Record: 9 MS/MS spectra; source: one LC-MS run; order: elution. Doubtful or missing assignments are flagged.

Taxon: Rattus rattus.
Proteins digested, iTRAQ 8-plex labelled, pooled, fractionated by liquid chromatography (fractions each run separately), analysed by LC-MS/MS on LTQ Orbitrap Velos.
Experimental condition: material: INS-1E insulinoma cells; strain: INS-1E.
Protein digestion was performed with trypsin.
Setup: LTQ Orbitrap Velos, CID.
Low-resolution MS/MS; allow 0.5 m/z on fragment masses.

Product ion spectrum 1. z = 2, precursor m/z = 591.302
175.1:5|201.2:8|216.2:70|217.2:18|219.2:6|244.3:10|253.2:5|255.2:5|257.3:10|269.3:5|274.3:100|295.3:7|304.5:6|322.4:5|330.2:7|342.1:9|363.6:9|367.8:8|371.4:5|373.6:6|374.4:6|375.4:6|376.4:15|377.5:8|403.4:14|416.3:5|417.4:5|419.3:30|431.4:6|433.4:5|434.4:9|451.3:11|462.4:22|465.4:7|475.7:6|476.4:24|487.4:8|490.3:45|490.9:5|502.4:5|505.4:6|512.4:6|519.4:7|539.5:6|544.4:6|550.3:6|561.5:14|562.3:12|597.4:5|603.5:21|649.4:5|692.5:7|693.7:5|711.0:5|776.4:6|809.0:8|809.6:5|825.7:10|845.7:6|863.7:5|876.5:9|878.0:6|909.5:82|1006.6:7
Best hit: none found
Observed mass: 1180.589 Da

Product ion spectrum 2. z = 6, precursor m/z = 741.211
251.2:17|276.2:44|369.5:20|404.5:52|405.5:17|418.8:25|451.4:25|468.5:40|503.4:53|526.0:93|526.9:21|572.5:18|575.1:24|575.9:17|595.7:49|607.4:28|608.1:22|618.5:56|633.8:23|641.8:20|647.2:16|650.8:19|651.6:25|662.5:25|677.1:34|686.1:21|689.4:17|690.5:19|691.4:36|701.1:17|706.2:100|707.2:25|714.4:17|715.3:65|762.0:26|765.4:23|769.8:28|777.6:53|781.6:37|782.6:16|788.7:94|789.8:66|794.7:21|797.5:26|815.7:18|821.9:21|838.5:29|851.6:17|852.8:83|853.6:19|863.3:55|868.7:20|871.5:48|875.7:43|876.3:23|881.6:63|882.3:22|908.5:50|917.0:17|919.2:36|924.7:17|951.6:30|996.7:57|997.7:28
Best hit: unassigned
Observed mass: 4441.222 Da

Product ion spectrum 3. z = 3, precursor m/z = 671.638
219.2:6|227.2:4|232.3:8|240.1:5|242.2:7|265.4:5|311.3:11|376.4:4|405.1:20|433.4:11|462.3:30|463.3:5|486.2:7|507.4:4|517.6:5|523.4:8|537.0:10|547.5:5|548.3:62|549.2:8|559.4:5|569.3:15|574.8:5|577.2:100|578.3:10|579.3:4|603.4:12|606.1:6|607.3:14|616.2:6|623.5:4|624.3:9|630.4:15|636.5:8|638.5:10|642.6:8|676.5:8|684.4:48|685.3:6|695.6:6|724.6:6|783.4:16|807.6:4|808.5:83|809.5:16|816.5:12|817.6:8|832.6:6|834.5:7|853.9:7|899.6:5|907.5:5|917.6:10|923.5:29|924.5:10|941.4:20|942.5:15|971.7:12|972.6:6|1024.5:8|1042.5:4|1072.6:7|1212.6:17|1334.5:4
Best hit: unidentified
Observed mass: 2011.892 Da

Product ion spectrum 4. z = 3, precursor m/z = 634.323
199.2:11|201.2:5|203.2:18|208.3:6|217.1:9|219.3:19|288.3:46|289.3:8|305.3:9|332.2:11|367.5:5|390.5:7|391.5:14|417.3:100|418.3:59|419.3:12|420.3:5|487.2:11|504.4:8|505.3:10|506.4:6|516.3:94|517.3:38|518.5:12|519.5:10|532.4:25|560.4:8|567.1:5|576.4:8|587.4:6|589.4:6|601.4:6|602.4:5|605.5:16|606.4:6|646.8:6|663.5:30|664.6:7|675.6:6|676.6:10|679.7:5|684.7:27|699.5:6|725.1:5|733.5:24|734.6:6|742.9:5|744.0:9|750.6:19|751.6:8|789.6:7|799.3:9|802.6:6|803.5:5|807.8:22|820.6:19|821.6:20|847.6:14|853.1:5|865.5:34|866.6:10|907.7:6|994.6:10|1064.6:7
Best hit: (+304.21)-LNSGGSSEDSFVEIR - very high, 99%
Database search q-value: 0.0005
Observed mass: 1899.947 Da
Fragment annotation: 288.3: y2; 332.2: y5 2+; 390.5: a1; 417.3: y3; 504.4: a2; 516.3: y4; 517.3: y4 isotope; 532.4: b2; 601.4: b3-H2O; 663.5: y5; 664.6: y5 isotope; 676.6: b4 or y13-H2O 2+; 750.6: y6; 751.6: y6 isotope; 802.6: b6-H2O; 807.8: b13 2+; 820.6: b6; 865.5: y7; 866.6: y7 isotope; 907.7: b7; 994.6: y8

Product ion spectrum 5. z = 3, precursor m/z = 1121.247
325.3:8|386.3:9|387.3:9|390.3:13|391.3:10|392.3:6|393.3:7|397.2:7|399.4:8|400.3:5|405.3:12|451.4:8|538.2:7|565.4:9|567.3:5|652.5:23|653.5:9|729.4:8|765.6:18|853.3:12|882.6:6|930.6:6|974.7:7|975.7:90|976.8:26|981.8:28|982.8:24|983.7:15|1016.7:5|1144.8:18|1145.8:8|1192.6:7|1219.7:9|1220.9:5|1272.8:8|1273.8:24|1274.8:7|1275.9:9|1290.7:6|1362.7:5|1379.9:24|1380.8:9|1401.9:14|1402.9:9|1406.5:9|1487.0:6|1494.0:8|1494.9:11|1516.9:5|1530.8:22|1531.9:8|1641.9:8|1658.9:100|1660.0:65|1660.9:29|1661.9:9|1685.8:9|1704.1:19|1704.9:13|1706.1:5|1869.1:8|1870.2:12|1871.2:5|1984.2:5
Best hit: no peptide assigned
Observed mass: 3360.719 Da

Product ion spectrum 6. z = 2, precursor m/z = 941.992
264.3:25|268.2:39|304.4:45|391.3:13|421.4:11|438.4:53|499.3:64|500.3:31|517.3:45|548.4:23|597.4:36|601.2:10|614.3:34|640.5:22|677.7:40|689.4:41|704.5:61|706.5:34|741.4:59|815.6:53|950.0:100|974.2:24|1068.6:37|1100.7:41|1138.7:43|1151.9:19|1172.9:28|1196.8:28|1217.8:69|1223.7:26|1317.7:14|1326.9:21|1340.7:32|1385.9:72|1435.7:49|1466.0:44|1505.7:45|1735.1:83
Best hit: no reliable match
Observed mass: 1881.969 Da

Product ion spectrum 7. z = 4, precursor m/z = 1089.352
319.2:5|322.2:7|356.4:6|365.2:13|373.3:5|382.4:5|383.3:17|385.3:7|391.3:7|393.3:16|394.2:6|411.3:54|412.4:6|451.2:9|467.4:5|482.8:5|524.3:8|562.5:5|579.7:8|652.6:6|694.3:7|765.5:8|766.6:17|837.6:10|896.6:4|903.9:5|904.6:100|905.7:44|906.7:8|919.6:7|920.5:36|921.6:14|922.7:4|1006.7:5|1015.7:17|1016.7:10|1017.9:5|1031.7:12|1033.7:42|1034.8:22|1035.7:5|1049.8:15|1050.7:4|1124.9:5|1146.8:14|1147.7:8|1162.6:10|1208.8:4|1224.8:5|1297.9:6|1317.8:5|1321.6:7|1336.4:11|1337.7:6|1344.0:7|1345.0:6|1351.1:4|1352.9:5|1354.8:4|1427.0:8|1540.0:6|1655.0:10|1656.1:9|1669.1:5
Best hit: no confident match
Observed mass: 4353.379 Da

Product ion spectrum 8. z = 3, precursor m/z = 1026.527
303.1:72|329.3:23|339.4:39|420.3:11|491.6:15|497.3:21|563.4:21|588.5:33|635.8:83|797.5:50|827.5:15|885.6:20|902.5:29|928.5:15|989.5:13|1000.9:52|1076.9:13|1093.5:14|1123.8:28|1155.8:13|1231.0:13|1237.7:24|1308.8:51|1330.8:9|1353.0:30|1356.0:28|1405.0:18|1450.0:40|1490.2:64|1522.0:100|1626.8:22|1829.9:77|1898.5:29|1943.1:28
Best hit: not identified
Observed mass: 3076.559 Da

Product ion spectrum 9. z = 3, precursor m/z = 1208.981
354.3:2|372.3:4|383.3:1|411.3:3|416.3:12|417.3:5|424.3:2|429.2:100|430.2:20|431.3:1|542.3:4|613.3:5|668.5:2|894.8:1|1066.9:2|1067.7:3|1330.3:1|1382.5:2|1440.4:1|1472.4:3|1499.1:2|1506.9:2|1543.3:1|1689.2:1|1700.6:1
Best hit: (+42.01)-AEEGIAAGGVM(+15.99)DVNTALQEVLK(+304.21)TALIHDGLAR - high, 90%
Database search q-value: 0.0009
Observed mass: 3623.921 Da
Fragment annotation: 354.3: b3-H2O; 372.3: b3; 411.3: b4-H2O; 416.3: y4; 429.2: b4; 430.2: b4 isotope; 542.3: b5; 613.3: b6; 668.5: y6; 1066.9: y10; 1067.7: y17-H2O 2+; 1499.1: y11